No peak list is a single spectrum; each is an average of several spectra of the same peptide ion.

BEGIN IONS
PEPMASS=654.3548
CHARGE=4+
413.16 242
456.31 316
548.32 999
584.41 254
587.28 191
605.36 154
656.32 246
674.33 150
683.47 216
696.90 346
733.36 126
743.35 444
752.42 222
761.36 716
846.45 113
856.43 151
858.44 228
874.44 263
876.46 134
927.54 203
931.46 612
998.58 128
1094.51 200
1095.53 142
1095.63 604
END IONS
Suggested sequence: KELDTSSIGYQSPLPADEVKPLVK
Confidence: firm
Close rivals: none found
Modifications: none | Elemental formula: C117H192N28O39 | Matched intensity: 90% | Cleavages seen: 12 of 23 | Order not shown by the fragments: K1-S6, S12-L14, D17-E18, P21-K24
Ions assigned: 413.16 -> PADE internal, 456.31 -> y4, 548.32 -> y10^2, 584.41 -> y5, 656.32 -> b6-18, 674.33 -> b6, 683.47 -> y6, 696.90 -> y13^2, 733.36 -> a7, 743.35 -> b7-18, 752.42 -> y14-17^2, 761.36 -> b7, 846.45 -> a8, 856.43 -> b8-18, 874.44 -> b8, 927.54 -> y8, 931.46 -> b9, 998.58 -> y9, 1094.51 -> b10, 1095.53 -> b10 M+1, 1095.63 -> y10

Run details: The sample under study is from Zea mays. Ion dissociation was performed by CID.